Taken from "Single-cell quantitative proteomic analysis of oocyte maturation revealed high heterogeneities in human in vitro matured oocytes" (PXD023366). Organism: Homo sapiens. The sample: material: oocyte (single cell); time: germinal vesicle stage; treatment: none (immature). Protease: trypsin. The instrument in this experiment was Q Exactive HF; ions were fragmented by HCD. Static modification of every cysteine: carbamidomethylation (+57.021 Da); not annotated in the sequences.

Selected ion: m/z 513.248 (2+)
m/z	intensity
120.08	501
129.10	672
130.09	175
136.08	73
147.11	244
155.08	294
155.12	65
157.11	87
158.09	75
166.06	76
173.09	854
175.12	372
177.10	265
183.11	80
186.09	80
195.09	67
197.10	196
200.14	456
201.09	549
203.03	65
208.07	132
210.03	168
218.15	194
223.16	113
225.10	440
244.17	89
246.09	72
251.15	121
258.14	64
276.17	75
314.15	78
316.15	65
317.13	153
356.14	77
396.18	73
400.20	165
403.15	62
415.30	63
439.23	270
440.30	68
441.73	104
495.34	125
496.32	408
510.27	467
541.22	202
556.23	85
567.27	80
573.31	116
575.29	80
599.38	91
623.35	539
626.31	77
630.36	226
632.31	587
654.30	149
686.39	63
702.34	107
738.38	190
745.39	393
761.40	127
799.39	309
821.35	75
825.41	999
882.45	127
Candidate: AESDLAYTR
Chance of being right: 0.99
Other candidates: none
Theoretical neutral mass: 1024.4825 Da; Intensity explained: 35%; Cleavages seen: 7 of 8; From protein: Spermine synthase (SMS, P52788); Specificity: one end was not made by the enzyme; Residues the ladder does not order: A1-E2
Fragment assignments: 825.41 [y_7], 173.09 [a_2], 201.09 [b_2], 623.35 [y_5], 510.27 [y_4], 175.12 [y_1], 439.23 [y_3], 738.38 [y_6], 157.11 [y_1-H2O], 158.09 [y_1-NH3], 276.17 [y_2], 136.08 [Imm-Y], 316.15 [SDL internal], 403.15 [b_4]